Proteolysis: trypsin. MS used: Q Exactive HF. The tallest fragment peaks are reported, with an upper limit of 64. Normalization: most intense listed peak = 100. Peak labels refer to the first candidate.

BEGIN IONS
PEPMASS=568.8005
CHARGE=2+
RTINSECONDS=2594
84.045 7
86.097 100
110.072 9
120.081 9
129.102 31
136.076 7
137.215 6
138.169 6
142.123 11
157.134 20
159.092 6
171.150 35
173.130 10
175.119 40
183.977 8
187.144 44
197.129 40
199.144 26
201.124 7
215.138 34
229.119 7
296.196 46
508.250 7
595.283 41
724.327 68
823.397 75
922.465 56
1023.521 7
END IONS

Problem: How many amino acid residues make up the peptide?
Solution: Number of residues: 10.

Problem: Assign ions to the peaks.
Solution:
- 175.119: y1 +R
- 508.250: y4 +GFE
- 595.283: y5 +S
- 724.327: y6 +E
- 823.397: y7 +V
- 922.465: y8 +V
- 1023.521: y9 +T
- 215.138: b2 +LT
- 197.129: b2-H2O
- 296.196: b3-H2O
- 187.144: a2
- 171.150: int VV-CO
- 173.130: int TV-CO
- 199.144: int VV
- 201.124: int TV
- 229.119: int VE
- 84.045: imm. E-H2O
- 86.097: imm. L/I
- 120.081: imm. F

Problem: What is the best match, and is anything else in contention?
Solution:
* LTVVESGFER, almost certain

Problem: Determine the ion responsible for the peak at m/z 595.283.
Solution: The ion observed at m/z 595.283 is y5. It represents the last 5 residues (SGFER), charge 1+.